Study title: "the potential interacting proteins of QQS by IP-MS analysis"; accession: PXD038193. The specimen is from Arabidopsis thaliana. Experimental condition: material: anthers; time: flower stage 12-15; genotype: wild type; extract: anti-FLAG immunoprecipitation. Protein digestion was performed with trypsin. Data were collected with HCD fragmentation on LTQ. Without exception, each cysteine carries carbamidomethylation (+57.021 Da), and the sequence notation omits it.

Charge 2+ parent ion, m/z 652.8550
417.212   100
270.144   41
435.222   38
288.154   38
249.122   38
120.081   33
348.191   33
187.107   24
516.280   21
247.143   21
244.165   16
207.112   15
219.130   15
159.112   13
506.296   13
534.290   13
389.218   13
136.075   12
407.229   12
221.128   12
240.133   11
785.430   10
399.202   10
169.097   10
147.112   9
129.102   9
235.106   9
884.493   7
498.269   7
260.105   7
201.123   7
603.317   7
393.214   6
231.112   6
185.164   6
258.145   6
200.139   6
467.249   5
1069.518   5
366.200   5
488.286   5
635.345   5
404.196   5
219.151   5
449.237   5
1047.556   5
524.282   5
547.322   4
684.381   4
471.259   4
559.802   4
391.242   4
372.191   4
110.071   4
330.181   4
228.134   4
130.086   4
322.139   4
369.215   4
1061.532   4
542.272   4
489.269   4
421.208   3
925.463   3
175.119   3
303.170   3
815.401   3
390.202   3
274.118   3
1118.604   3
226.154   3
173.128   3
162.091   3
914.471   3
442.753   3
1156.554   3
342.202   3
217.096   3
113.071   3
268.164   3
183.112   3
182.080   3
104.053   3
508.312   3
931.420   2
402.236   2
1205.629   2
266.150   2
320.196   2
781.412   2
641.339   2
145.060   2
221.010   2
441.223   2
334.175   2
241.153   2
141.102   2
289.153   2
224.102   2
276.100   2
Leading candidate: VSAYVTHGVFPK
Match confidence: near certain, 99%
Lower-ranked matches: none in contention
Bond coverage: 11 of 11
Neutral mass: 1303.695 Da
Fragment matches: 435.222 [int. AYVT], 120.081 [imm(F)], 187.107 [b2], 244.165 [y2], 159.112 [a2], 136.075 [imm(Y)], 240.133 [b3-H2O], 785.430 [y7], 399.202 [b8-H2O(2+)], 169.097 [b2-H2O], 147.112 [y1], 129.102 [y1-H2O], 884.493 [y8], 603.317 [y11(2+)], 393.214 [y7(2+)], 258.145 [b3], 1047.556 [y9], 524.282 [y9(2+)], 547.322 [y5], 684.381 [y6], 559.802 [y10(2+)], 110.071 [imm(H)], 130.086 [y1-NH3], 322.139 [int. SAY], 1061.532 [b10], 421.208 [b4], 815.401 [b8], 1118.604 [y10], 226.154 [y2-H2O], 914.471 [b9], 442.753 [y8(2+)], 1205.629 [y11], 441.223 [int. HGVF], 334.175 [int. AYV]